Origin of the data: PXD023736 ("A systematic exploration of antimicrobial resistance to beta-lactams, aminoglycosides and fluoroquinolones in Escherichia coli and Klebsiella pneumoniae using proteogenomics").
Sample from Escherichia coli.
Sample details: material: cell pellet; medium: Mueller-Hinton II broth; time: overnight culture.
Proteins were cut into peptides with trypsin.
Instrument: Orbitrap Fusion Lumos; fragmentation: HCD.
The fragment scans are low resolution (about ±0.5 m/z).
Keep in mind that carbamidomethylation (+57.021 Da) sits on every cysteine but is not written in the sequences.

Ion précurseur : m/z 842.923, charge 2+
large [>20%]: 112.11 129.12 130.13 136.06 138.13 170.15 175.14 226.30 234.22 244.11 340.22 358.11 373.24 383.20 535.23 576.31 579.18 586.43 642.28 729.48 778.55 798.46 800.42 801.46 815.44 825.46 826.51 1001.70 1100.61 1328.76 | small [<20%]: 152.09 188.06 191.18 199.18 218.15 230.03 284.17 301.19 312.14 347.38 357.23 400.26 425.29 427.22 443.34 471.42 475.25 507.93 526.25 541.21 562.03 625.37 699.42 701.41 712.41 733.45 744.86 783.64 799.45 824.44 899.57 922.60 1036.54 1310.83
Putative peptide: MDKCVEAFKTQISK 90%
PTMs: only the fixed ones | Chemical formula: C72H121N19O23S2 | Matched intensity: 18% | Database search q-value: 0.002 | Source protein: Ribosome-recycling factor (frr, P0A807) | Precursor neutral mass: 1683.831 Da
Fragment assignments: 129.12: y1-H2O | 234.22: y2 | 347.38: y3 | 357.23: b3-H2O | 358.11: b3-NH3 | 475.25: y4 | 526.25: y9++ | 535.23: b4 | 576.31: y5 | 922.60: y8 | 1310.83: y11